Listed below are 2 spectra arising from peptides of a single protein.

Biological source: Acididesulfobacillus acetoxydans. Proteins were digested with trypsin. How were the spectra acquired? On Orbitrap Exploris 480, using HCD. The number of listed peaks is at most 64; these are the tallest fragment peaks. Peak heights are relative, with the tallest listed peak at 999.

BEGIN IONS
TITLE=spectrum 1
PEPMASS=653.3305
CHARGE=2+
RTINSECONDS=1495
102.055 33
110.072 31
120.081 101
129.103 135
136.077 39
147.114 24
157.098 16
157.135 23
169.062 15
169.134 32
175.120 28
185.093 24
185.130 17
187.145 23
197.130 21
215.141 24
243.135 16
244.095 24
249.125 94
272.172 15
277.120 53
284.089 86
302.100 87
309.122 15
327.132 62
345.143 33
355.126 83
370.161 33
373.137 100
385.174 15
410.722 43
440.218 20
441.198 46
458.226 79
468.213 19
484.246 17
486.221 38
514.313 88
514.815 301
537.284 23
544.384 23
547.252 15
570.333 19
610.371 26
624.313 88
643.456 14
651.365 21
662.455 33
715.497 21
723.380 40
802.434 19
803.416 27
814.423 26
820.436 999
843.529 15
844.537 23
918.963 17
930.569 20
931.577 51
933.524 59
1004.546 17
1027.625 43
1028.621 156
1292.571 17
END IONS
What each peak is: y1 +R (175.120), y5 (537.284), y6 +S (624.313), y7 +V (723.380), y8 +P (820.436), y8(2+) (410.722), y9 +L (933.524), y10 +A (1004.546), b3 +EGD (302.100), b4 +A (373.137), b5 +L (486.221), y8-18 (802.434), y8-17 (803.416), b2-18 (169.062), b3-18 (284.089), b4-18 (355.126), b5-18 (468.213), a1 (102.055), a4 (345.143), a5 (458.226), internal AL-28 (157.135), internal PV-28 (169.134), internal AL (185.130), internal PV (197.130), internal GDA (244.095), Imm-F (120.081)
Assignment: EGDALPVSAFSGR (confident)

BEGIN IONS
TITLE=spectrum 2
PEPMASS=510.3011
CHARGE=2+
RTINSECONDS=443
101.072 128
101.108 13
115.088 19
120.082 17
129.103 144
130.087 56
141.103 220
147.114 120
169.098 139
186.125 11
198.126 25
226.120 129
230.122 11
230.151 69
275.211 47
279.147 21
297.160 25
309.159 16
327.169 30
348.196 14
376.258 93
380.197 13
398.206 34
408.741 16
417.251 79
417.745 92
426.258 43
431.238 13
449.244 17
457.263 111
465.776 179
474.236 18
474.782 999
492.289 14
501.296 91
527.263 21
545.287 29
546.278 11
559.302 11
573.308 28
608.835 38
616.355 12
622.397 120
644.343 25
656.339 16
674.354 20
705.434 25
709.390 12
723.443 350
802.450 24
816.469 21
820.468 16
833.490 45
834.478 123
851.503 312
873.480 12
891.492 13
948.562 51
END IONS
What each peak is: y1 +K (147.114), y2 +K (275.211), y3 +T (376.258), y5 +FV (622.397), y6 +T (723.443), y7 +Q (851.503), y7(2+) (426.258), y8 +P (948.562), y8(2+) (474.782), b2 +AP (169.098), b3 +Q (297.160), b4 +T (398.206), b6 +FV (644.343), b8 +TK (873.480), y1-18 (129.103), y1-17 (130.087), y6-18 (705.434), y7-18 (833.490), y7-17 (834.478), y7-18(2+) (417.251), y7-17(2+) (417.745), y8-18(2+) (465.776), b3-18 (279.147), b4-18 (380.197), b5-18 (527.263), a2 (141.103), prec-18(2+) (501.296), internal PQ-28 (198.126), internal PQ (226.120), internal TK (230.151), internal PQT-18 (309.159), internal PQT (327.169), internal TFV (348.196), internal TFVT (449.244), internal PQTF (474.236), internal PQTFV (573.308), internal PQTFVT (674.354), Imm-Q (101.072), Imm-K (101.108), Imm-F (120.082)
Assignment: APQTFVTKK (confident)

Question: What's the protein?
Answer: Pyruvate:ferredoxin oxidoreductase (DEACI_1060, A0A8S0XVN2).

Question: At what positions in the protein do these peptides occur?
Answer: EGDALPVSAFSGR (650-662), APQTFVTKK (719-727).

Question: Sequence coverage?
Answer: 22 of its 1178 residues (2%).